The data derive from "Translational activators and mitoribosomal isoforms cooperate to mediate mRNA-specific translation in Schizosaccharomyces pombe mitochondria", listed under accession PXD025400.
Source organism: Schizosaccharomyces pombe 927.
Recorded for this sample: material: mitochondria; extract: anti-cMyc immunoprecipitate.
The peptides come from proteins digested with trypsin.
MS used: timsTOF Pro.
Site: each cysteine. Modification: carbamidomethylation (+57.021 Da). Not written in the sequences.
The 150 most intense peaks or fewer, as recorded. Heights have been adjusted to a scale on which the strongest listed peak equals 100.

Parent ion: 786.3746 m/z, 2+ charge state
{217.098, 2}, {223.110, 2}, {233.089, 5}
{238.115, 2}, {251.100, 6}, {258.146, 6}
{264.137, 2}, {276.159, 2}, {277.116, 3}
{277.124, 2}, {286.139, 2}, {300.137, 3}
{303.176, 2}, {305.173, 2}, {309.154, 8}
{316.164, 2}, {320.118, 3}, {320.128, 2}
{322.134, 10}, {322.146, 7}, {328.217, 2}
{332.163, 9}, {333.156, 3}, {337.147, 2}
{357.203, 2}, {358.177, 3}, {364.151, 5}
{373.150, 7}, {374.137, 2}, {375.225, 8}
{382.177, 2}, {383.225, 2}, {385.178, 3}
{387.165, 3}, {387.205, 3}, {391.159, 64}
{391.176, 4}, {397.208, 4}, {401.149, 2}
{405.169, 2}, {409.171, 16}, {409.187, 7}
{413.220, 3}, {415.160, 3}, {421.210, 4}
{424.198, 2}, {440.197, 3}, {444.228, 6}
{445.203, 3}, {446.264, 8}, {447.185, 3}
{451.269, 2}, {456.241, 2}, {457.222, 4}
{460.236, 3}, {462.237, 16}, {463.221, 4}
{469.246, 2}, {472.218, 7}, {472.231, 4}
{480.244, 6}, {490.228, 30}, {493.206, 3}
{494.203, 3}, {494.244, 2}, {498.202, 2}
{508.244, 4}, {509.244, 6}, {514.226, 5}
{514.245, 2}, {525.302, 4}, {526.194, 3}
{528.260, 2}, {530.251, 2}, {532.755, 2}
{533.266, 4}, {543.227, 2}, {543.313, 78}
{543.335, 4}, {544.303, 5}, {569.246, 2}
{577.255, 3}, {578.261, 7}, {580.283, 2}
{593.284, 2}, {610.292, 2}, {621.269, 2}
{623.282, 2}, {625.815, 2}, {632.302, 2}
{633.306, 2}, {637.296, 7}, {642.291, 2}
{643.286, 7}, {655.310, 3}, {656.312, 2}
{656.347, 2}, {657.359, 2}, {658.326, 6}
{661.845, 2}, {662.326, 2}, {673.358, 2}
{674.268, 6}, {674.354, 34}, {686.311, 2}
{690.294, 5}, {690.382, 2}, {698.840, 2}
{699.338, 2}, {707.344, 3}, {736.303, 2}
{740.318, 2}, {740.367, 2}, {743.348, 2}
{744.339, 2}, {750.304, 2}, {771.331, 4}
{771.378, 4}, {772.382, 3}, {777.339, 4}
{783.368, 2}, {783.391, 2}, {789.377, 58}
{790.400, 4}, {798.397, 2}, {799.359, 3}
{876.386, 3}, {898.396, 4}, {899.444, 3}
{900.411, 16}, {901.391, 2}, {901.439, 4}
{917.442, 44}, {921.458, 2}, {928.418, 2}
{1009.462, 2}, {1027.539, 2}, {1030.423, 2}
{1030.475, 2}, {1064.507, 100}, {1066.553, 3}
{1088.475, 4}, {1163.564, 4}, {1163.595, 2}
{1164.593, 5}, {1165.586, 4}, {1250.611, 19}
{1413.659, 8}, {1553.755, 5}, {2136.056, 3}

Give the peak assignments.
1064.507 y9, 543.313 y5, 391.159 b4-H2O, 789.377 y7, 917.442 y8, 674.354 y6, 490.228 b5-H2O, 1250.611 y11, 462.237 int SVFQ, 900.411 y8-NH3, 409.171 b4, 322.134 b3, 446.264 y4, 1413.659 y12, 375.225 y3, 637.296 b6-H2O, 258.146 y2-H2O, 480.244 a5, 771.378 y7-H2O, 898.396 b8, 397.208 int PAVE, 508.244 b5, 421.210 int AYSV, 1163.564 y10, 525.302 y5-H2O, 300.137 int MPA, 899.444 y8-H2O, 655.310 b6, 772.382 y7-H2O isotope, 707.344 y12(2+), 532.755 y9(2+), 276.159 y2, 625.815 y11(2+), 699.338 y12-NH3(2+) isotope, 656.312 b6 isotope, 656.347 y6-H2O, 783.368 b7, 698.840 y12-NH3(2+)

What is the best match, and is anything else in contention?
1. SAYSVFQDMPAVEK	0.99

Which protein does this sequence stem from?
Uncharacterized J domain-containing protein C63.13 (SPCC63.13, Q9Y7T9), residues 174 to 187.

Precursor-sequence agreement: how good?
The mass error is +0.6 ppm, as the calculated m/z is 786.3741.

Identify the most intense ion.
The peak at m/z 1064.507 belongs to y9, i.e. the last 9 residues (FQDMPAVEK), charge 1+.